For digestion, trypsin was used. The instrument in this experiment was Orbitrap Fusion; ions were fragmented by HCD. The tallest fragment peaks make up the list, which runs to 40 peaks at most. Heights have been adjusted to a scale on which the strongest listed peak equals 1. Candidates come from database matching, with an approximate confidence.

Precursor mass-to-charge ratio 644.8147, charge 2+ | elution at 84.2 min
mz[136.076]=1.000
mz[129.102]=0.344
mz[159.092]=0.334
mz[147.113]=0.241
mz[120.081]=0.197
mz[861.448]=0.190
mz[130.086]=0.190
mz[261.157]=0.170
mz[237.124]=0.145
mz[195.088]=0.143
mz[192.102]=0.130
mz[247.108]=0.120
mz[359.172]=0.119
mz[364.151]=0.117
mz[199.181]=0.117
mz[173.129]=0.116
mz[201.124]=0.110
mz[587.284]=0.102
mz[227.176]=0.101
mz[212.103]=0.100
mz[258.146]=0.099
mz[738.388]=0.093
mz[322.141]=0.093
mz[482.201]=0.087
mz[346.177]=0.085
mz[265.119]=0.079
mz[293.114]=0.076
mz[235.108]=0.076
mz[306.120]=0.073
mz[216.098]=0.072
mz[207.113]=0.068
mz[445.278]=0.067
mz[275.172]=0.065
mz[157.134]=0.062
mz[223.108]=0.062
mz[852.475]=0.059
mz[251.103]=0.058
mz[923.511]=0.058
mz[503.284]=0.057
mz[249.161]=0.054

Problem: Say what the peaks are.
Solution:
147.113  y1 +K
275.172  y2 +Q
503.284  y4 +LD
861.448  y7 +PNF
265.119  b2 +YT
129.102  y1-H2O
130.086  y1-NH3
258.146  y2-NH3
247.108  b2-H2O
237.124  a2
212.103  PN internal
359.172  PNF internal
587.284  PNFLD internal
120.081  imm(F)
136.076  imm(Y)

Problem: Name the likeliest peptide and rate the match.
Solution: YTYPNFLDQK (prob. 99%)

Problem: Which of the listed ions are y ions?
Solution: y1, y2, y4 and y7.

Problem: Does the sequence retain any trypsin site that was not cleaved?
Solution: None.

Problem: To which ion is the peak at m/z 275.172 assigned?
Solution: The peak at m/z 275.172 comes from y2, that is, the last 2 residues (QK), charge 1+.

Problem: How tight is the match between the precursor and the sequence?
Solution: Theoretical m/z 644.8141; mass error +1.0 ppm.